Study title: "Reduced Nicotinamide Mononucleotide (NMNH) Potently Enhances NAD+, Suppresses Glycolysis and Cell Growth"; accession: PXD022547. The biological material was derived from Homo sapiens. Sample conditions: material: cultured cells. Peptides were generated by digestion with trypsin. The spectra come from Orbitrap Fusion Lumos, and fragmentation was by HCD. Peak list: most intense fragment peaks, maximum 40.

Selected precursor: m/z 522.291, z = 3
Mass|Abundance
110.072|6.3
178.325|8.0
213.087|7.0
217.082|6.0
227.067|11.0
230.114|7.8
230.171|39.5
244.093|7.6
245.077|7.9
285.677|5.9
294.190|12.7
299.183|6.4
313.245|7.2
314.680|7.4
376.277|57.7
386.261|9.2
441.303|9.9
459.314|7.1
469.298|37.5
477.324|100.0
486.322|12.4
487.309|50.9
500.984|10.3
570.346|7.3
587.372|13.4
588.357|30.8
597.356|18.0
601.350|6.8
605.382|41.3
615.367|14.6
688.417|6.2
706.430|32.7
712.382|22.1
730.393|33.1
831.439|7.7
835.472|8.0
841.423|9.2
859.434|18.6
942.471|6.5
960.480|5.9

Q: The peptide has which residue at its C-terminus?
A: K, lysine.

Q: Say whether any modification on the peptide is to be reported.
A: Yes; a TMT 6/10/11-plex tag on K2 and a TMT 6/10/11-plex tag on K9.

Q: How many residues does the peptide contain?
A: Peptide length = 9 residues.

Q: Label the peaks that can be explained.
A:
ion	m/z
internal DE-CO	217.082
internal DE-H2O	227.067
internal TQ	230.114
whole tag	230.171
internal QD	244.093
internal DE	245.077
y3-H2O++	294.190
b3-H2O++	299.183
y1	376.277
a2	459.314
b2-H2O	469.298
y2	477.324
internal K(tmt)Q	486.322
b2	487.309
a3	587.372
y3-NH3	588.357
b3-H2O	597.356
internal K(tmt)QD	601.350
y3	605.382
b3	615.367
y4-H2O	688.417
y4	706.430
b4-H2O	712.382
b4	730.393
a5	831.439
y5	835.472
b5-H2O	841.423
b5	859.434
b6-H2O	942.471
b6	960.480

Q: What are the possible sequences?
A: EK(tmt)QDETQTK(tmt) - 0.99